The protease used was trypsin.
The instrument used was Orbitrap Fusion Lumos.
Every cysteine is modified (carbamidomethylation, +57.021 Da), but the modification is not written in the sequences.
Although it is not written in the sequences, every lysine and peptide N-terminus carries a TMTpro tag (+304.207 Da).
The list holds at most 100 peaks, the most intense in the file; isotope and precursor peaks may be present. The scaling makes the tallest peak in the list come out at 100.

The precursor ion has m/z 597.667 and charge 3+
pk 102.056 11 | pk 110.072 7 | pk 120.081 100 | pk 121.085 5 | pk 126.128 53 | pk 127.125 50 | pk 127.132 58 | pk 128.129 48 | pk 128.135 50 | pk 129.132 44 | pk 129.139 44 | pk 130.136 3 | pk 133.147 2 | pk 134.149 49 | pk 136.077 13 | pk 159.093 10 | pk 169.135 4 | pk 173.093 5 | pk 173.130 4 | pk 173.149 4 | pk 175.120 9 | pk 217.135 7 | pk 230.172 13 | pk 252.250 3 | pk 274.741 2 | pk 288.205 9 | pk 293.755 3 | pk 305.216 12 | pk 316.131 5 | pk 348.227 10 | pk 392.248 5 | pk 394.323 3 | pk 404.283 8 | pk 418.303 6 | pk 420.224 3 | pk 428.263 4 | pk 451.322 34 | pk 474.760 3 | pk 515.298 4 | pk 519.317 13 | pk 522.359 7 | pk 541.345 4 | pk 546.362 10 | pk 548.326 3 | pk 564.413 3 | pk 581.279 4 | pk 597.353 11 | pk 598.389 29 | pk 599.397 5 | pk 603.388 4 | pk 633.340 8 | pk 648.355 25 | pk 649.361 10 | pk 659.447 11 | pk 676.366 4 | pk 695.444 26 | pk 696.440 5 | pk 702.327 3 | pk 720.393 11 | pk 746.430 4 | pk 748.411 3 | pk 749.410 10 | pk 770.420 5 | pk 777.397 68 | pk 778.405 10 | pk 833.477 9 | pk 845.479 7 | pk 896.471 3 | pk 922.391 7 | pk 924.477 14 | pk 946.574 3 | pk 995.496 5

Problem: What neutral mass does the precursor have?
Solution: Evaluating 3 × (m/z − 1.00728) gives 1789.979 Da.

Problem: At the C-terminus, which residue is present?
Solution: Lysine, K.

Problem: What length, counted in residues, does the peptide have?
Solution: A total of 10 residues.

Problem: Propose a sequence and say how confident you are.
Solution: {"VDEEFATPFK": "99%"}

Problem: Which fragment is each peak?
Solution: E immonium at 102.056 | F immonium at 120.081 | F immonium M+1 at 121.085 | reporter at 126.128 | reporter at 127.125 | reporter at 127.132 | reporter at 128.129 | reporter at 128.135 | reporter at 129.132 | reporter at 129.139 | reporter at 130.136 | reporter at 133.147 | reporter at 134.149 | internal-AT at 173.093 | whole tag at 305.216 | y3++ at 348.227 | b1 at 404.283 | y1 at 451.322 | b2 at 519.317 | b3 at 648.355 | b3 M+1 at 649.361 | y3 at 695.444 | b4 at 777.397 | b4 M+1 at 778.405 | a5 at 896.471 | b5 at 924.477 | b6 at 995.496

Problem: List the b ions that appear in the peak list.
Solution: b1, b2, b3, b4, b5 and b6.

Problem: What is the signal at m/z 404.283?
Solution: The identity of the m/z 404.283 peak is b1: the first residue (V), charge 1+.

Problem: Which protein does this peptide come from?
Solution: 480-kDa ankyrinG (Ank3, W6PPR4), residues 3497 to 3506.